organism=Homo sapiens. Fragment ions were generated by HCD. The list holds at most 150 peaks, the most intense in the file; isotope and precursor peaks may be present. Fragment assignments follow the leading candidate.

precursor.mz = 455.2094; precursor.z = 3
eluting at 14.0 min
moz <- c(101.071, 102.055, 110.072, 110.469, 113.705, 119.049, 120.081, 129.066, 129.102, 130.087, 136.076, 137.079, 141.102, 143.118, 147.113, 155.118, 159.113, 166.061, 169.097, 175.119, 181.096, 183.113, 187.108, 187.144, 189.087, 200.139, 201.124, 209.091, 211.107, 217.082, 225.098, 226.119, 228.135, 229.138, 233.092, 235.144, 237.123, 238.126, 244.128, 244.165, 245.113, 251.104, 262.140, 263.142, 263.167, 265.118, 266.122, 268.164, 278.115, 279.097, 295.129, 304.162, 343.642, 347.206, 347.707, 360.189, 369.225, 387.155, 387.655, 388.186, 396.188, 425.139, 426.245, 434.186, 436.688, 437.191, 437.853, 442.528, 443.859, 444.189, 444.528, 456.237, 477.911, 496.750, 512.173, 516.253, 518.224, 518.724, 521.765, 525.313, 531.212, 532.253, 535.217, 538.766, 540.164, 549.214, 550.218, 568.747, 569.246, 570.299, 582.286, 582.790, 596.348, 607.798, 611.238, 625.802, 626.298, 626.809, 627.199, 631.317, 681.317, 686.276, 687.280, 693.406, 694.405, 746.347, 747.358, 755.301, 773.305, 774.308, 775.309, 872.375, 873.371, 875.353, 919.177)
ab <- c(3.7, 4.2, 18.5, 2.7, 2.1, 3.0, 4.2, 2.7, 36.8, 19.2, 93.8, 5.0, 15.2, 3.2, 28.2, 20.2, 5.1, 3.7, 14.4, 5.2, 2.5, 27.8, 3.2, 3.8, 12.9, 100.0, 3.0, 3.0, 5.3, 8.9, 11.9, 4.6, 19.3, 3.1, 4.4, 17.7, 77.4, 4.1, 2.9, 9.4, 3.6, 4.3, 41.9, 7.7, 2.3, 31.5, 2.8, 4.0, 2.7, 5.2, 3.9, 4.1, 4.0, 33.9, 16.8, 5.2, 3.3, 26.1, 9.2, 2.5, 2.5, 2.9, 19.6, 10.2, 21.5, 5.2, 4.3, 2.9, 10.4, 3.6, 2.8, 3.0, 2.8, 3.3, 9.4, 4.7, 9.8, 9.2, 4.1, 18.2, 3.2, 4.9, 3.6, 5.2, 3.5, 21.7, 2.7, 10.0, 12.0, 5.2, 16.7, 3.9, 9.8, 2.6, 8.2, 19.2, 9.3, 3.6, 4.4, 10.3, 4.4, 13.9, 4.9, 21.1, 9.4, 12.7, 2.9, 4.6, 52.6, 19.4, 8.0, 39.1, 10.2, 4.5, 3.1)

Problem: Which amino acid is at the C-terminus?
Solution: Lysine (K).

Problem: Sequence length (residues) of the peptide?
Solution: 12 residues.

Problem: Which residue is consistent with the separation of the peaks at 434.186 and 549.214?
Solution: The observed gap, 115.028, agrees with the residue mass of aspartate (D), 115.027.

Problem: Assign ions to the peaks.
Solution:
147.113 y1
262.140 y2
189.087 y3^2
434.186 y4
549.214 y5
686.276 y6
343.642 y6^2
773.305 y7
387.155 y7^2
872.375 y8
436.688 y8^2
518.224 y9^2
568.747 y10^2
228.135 b2
129.102 y1-H2O
130.087 y1-NH3
244.128 y2-H2O
245.113 y2-NH3
531.212 y5-H2O
755.301 y7-H2O
211.107 b2-NH3
200.139 a2
159.113 int VS-CO
169.097 int VS-H2O
187.108 int VS
225.098 int SH
237.123 int TY-CO
265.118 int TY
425.139 int HDGD
110.072 imm(H)
136.076 imm(Y)
137.079 imm(Y)+i
229.138 b2+i
238.126 int TY-CO+i
263.142 y2+i
266.122 int TY+i
387.655 y7^2+i
437.191 y8^2+i
518.724 y9^2+i
550.218 y5+i
569.246 y10^2+i
687.280 y6+i
774.308 y7+i
775.309 y7+2i
873.371 y8+i

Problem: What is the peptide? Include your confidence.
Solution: NLTYVSHDGDDK (0.99)

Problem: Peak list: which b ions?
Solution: b2.

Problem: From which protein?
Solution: Threonine--tRNA ligase 1, cytoplasmic (TARS1, P26639), residues 572 to 583.

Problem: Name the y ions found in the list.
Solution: y1, y2, y3, y4, y5, y6, y7, y8, y9 and y10.